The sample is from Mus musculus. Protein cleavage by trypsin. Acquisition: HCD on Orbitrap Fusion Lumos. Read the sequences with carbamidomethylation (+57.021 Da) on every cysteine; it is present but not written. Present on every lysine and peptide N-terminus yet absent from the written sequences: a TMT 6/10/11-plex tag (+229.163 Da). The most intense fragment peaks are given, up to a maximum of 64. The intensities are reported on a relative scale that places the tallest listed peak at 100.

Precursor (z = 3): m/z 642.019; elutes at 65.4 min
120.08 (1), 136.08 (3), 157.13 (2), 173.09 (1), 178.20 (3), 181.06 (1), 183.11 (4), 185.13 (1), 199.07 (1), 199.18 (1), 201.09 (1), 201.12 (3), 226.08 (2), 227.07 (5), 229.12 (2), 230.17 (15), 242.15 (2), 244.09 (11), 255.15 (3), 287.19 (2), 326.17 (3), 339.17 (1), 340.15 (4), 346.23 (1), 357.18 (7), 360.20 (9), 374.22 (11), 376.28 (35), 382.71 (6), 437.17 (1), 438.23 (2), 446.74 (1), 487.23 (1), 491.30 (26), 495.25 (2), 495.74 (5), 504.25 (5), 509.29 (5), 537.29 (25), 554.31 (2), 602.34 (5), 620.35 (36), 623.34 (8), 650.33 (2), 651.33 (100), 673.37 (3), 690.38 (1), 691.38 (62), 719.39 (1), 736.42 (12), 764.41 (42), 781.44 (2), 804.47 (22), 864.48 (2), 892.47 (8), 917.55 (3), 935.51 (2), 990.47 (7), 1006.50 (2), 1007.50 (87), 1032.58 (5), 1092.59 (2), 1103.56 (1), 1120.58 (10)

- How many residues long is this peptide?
  Its length is 13 residues.

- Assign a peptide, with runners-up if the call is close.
  GSYNLQDLLAEDK (confident, 99%)

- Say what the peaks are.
  y1 at 376.28 | y2 at 491.30 | y3 at 620.35 | y4 at 691.38 | y5 at 804.47 | y6 at 917.55 | y7 at 1032.58 | b1 at 287.19 | b2 at 374.22 | b3 at 537.29 | b4 at 651.33 | b5 at 764.41 | b6 at 892.47 | b7 at 1007.50 | b8 at 1120.58 | y3-18 at 602.34 | y4-18 at 673.37 | b7-17 at 990.47 | b8-17 at 1103.56 | a2 at 346.23 | a3 at 509.29 | a4 at 623.34 | a5 at 736.42 | a6 at 864.48 | a8 at 1092.59 | internal LA-28 at 157.13 | internal AE-28 at 173.09 | internal LA at 185.13 | internal AE at 201.09 | internal DL-28 at 201.12 | internal DL at 229.12 | internal LQ at 242.15 | internal QD at 244.09 | internal LQD at 357.18 | imm Y at 136.08 | tag ion at 230.17

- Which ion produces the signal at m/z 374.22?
  mz=374.22; ion=b2; description=the first 2 residues (GS), charge 1+

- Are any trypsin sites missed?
  It has none.

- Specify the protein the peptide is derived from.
  Angiotensinogen (Agt, P11859), residues 379 to 391.